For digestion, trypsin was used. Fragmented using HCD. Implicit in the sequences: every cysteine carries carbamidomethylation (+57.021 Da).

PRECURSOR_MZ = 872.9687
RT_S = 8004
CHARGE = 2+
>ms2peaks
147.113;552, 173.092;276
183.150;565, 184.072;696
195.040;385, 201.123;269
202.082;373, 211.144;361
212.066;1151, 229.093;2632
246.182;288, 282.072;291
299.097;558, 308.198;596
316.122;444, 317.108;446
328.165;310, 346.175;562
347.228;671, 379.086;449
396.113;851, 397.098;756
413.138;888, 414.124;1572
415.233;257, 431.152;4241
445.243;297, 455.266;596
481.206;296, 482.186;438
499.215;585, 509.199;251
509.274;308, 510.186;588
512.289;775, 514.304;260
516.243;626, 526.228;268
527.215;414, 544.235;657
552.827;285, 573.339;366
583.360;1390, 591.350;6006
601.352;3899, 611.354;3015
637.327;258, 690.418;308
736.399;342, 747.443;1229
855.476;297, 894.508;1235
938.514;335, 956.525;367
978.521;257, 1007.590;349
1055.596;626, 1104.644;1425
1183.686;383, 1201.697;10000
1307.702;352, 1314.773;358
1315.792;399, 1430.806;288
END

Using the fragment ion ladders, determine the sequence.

The precursor at m/z 872.9687 with charge 2+ has a neutral mass of 1743.923 Da.

The y series goes from the C-terminus, and its starting value is water plus a proton (19.018):
y1 147.113: +128.095 = K
y2 246.182: +99.069 = V
y3 347.228: +101.046 = T
y5 591.350: +244.122 = a gap that may be F + P, or L/I + M (this step gives no order)
y6 690.418: +99.068 = V
y7 747.443: +57.025 = G
y8 894.508: +147.065 = F
y9 1007.590: +113.082 = L/I
y10 1104.644: +97.054 = P
y11 1201.697: +97.053 = P
y12 1314.773: +113.076 = L/I
Beyond the last y ion, up to the whole peptide (MH+): 430.16 = a gap of unknown composition

The b-ion series, read from the N-terminus, with a start of 1.007 (one proton):
b2 229.093: +228.086 = a gap that may be M + P, or N + N (this step gives no order)
b3 316.122: +87.029 = S
b4 431.152: +115.030 = D
b5 544.235: +113.083 = L/I

Combined: <228.086>SDLPPLFGV<244.122>TVK. These steps give only the mass of each gap. Each L may be isoleucine.

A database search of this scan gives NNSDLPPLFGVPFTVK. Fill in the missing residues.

Gap 228.086 -> NN (228.086)
Gap 244.122 -> PF (244.121)
Its calculated mass is 1743.920 Da, and the precursor gives 1743.923.

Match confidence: high
Ion assignments: y1 147.113, LP-CO internal 183.150, NS-H2O internal 184.072, TV internal 201.123, NS internal 202.082, LP internal 211.144, b2-NH3 212.066, b2 229.093, y2 246.182, b3-NH3 299.097, LPP internal 308.198, b3 316.122, NSD internal 317.108, PFT-H2O internal 328.165, PFT internal 346.175, y3 347.228, b4-H2O 413.138, b4-NH3 414.124, PLFG internal 415.233, b4 431.152, VPFT internal 445.243, PPLF internal 455.266, PPLFG internal 512.289, PLFGV internal 514.304, a5 516.243, b5-H2O 526.228, b5-NH3 527.215, b5 544.235, y10++ 552.827, y5-H2O 573.339, y5 591.350, y11++ 601.352, PPLFGV internal 611.354, y6 690.418, y7 747.443, y8 894.508, y9 1007.590, y10 1104.644, y11-H2O 1183.686, y11 1201.697, y12 1314.773